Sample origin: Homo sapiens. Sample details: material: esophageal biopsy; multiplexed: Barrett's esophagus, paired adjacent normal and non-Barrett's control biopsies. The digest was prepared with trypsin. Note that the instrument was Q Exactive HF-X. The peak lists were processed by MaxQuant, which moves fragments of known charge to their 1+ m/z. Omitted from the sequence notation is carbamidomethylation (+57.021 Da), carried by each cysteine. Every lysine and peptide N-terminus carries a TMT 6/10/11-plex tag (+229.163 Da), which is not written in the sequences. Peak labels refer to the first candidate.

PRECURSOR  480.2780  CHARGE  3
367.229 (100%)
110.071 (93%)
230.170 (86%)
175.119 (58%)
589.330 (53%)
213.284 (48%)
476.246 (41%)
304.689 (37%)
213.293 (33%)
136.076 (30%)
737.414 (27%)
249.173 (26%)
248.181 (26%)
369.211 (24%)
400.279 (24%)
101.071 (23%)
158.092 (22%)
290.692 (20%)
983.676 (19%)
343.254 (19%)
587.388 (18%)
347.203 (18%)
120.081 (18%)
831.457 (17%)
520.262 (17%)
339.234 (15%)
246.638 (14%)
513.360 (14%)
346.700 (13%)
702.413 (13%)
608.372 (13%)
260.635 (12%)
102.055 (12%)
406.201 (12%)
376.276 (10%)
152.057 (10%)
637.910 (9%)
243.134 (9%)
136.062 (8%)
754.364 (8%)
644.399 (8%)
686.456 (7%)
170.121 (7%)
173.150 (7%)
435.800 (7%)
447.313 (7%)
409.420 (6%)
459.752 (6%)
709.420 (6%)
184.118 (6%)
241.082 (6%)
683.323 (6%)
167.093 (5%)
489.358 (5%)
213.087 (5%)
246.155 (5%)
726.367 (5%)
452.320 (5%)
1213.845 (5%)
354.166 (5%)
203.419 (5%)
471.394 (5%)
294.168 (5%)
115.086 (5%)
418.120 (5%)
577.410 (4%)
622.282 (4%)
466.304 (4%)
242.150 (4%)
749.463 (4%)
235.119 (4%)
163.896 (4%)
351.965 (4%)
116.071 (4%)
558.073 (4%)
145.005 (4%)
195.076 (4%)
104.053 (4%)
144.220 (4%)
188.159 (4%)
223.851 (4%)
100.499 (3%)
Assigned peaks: 175.119: y1 +R; 246.155: y2 +A; 347.203: y3 +T; 476.246: y4 +E; 589.330: y5 +L; 702.413: y6 +L; 831.457: y7 +E; 367.229: b1 +H; 184.118: b1++; 608.372: b3 +LQ; 304.689: b3++; 737.414: b4 +E; 369.211: b4++; 158.092: y1-NH3; 339.234: a1; 452.320: a2; 709.420: a4; 242.150: LQ internal; 243.134: EL internal; 101.071: imm(Q); 102.055: imm(E); 110.071: imm(H); 230.170: intact tag
ID: HLQELLETAR
P(correct): 99%
Modifications: only the fixed ones
Precursor mass error: -1.5 ppm
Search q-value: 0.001
From protein: Maestro heat-like repeat-containing protein family member 1 (MROH1, Q8NDA8)
Position in protein: 668-677
Species: Homo sapiens
Measured neutral mass: 1437.812 Da